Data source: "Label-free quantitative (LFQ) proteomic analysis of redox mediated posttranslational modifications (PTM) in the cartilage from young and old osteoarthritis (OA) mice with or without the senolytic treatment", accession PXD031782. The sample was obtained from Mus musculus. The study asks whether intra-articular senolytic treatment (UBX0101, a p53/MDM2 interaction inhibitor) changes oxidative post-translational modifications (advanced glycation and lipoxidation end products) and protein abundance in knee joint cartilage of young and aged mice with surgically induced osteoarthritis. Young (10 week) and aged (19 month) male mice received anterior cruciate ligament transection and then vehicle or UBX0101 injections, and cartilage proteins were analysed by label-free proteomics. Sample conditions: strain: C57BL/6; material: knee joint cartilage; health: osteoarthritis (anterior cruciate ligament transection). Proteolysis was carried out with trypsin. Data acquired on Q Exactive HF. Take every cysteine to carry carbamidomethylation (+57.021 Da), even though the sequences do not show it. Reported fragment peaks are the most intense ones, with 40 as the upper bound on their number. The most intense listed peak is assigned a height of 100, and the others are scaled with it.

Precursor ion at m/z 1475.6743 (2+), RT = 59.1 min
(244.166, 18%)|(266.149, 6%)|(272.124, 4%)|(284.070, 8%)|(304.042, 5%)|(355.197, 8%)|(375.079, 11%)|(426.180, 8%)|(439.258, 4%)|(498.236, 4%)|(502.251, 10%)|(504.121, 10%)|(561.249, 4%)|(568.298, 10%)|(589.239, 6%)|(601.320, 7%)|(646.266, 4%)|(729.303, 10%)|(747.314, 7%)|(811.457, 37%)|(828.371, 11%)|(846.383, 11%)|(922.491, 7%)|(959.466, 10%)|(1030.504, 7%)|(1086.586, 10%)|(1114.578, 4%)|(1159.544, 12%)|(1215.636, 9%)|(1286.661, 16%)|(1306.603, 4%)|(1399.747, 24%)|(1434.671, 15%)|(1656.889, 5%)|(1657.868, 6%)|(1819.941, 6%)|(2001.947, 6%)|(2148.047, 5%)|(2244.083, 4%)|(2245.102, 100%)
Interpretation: CCAEANPPACYGTVLAEFQPLVEEPK, good, 90%
PTMs: only the fixed ones
Calculated mass: 2949.3347 Da
Backbone bonds with an ion: 12 of 25
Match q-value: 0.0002
Protein match: Albumin (Alb, P07724)
Position in protein: 384-409
Neutral mass: 2949.334 Da
Peak assignments: 244.166 (y2); 502.251 (y4); 601.320 (y5); 811.457 (y7); 1086.586 (y9); 1215.636 (y10); 1286.661 (y11); 1399.747 (y12); 1656.889 (y15); 1819.941 (y16); 2148.047 (y19); 2245.102 (y20); 355.197 (y3-H2O); 922.491 (y8-NH3); 266.149 (internal PPA); 272.124 (internal AEA); 426.180 (internal PPAC); 439.258 (internal PLVE); 568.298 (internal PLVEE); 646.266 (internal PPACYG)